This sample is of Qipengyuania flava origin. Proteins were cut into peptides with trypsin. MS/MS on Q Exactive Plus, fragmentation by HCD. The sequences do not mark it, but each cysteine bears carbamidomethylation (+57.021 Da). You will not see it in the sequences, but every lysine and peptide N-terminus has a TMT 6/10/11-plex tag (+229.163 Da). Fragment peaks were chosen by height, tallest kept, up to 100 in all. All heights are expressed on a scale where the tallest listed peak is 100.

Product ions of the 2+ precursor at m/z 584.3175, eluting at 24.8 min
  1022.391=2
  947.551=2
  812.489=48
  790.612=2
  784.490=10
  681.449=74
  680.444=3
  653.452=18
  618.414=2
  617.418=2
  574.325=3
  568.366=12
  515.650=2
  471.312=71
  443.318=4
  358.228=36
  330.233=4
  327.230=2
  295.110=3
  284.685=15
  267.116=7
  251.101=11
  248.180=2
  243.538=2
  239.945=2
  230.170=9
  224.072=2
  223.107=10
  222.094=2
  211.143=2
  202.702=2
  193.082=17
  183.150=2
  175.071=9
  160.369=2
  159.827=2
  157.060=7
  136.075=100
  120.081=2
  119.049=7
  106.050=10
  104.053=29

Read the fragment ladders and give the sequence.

From precursor m/z 584.3175 and charge 2+, the neutral mass comes to 1166.620 Da.

Reading the b ions from the N-terminus, with a proton (1.007) as the start:
b1 358.228: +357.221 = Q with the terminal +229.16
b2 471.312: +113.084 = L/I
b3 568.366: +97.054 = P
b4 681.449: +113.083 = L/I
b5 812.489: +131.040 = M
Step from the last b ion to MH+ less water: 337.13 = a stretch that the mass alone does not identify

Sequence with mass gaps: QLPLM<337.13>. I and L are not distinguished.

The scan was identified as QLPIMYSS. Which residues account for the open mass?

- YSS: calculated 337.127, observed 337.13
The whole peptide comes to 1166.621 Da, against 1166.620 measured.

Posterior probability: 99%
Annotated peaks: imm M = 104.05, y1 = 106.05, imm Y = 136.08, y2-H2O = 175.07, internal-LP-CO = 183.15, y2 = 193.08, internal-LP = 211.14, internal-YS-CO = 223.11, tag ion = 230.17, internal-YS = 251.10, internal-MY-CO = 267.12, internal-MY = 295.11, a1 = 330.23, b1 = 358.23, a2 = 443.32, b2 = 471.31, b3 = 568.37, a4 = 653.45, b4 = 681.45, a5 = 784.49, b5 = 812.49